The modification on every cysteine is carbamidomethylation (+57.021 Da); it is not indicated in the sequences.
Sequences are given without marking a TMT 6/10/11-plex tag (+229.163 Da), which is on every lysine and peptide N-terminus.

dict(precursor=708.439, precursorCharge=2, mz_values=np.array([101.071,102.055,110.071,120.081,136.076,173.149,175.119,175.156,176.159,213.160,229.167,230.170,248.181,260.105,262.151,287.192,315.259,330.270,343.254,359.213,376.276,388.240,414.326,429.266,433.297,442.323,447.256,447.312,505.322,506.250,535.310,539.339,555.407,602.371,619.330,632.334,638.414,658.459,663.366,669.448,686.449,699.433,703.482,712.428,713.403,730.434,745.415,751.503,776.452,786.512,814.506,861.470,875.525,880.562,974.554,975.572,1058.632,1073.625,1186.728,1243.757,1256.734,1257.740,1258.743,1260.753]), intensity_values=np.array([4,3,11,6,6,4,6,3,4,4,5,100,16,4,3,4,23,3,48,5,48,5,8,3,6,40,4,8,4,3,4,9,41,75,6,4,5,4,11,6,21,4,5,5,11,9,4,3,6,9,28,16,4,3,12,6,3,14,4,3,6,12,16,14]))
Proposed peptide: LVLMQPEK [very high, 99%]
PTMs: only the fixed ones | Formula: C59[13C]8H116N12[15N]2O16S | Theoretical neutral mass: 1414.8624 Da | Explained intensity: 68% | Source protein: Protein disulfide-isomerase A4 (Pdia4, P38659) | Organism: Rattus norvegicus | Observed mass: 1414.863 Da
Interpreted peaks:
230.170	whole tag
602.371	y3+
376.276	y1+
343.254	b1+
555.407	b3+
442.323	b2+
814.506	b5+
315.259	a1+
686.449	b4+
861.470	y5+
1073.625	y7+
974.554	y6+
713.403	y4-NH3+
730.434	y4+
786.512	a5+
414.326	a2+
101.071	Q immonium
699.433	precursor-H2O++
505.322	y2+
213.160	VL internal
260.105	MQ internal
102.055	E immonium

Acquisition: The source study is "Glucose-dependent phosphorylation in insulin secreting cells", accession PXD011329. The sample analysed here came from Rattus norvegicus. Recorded for this sample: strain: INS-1E; material: cell lysate; medium: Krebs-Ringer bicarbonate HEPES buffer; multiplexed conditions: high glucose 16.7 mM and low glucose 2.5 mM at 5, 30 and 60 min. Cleavage enzyme: trypsin. The instrument was LTQ Orbitrap Elite.